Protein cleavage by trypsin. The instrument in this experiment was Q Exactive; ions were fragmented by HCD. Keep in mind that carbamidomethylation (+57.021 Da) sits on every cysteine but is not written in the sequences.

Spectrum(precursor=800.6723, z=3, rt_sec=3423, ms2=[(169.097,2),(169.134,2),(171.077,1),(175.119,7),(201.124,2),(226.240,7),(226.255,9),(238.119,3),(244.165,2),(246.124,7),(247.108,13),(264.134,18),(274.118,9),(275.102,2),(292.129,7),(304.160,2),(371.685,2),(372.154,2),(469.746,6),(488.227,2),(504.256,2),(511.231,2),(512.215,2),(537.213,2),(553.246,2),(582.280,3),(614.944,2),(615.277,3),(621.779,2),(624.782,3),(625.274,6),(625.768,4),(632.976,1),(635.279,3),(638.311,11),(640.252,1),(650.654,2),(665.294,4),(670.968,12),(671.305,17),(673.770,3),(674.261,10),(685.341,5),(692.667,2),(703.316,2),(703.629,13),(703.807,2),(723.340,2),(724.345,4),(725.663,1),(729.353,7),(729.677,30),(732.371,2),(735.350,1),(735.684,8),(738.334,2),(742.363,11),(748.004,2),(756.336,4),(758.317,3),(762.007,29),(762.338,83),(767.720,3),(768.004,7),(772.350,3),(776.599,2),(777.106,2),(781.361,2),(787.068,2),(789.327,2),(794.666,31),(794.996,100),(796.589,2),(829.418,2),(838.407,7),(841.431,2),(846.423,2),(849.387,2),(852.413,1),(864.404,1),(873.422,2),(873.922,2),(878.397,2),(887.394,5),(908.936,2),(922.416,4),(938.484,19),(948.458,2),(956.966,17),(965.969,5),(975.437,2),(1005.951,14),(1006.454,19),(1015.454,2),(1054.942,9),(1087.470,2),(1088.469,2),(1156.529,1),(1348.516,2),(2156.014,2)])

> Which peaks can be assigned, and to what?
794.996 (prec-NH3+++), 794.666 (prec-H2O+++), 1006.454 (y17-H3PO4++ 13C), 938.484 (y8), 264.134 (a2), 1005.951 (y17-H3PO4++), 703.629 (y17+++), 742.363 (y6), 1054.942 (y17++), 274.118 (b2-H2O), 175.119 (y1), 292.129 (b2), 838.407 (y14-H3PO4++), 469.746 (y8++), 685.341 (y5), 887.394 (y14++), 772.350 (y12-H2O++), 781.361 (y12++), 732.371 (y12-H3PO4++), 878.397 (y14-H2O++), 621.779 (y10++), 1088.469 (y9-H2O 13C), 169.097 (int(PA)), 841.431 (y7), 371.685 (y6++), 1087.470 (y9-H2O), 504.256 (y9-H3PO4++), 304.160 (y2), 372.154 (b3-NH3), 553.246 (y9++), 511.231 (int(PFHE)), 275.102 (b2-NH3)

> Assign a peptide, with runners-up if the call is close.
QYPAS(ph)PDRYHS(ph)PVGPFHER [99%]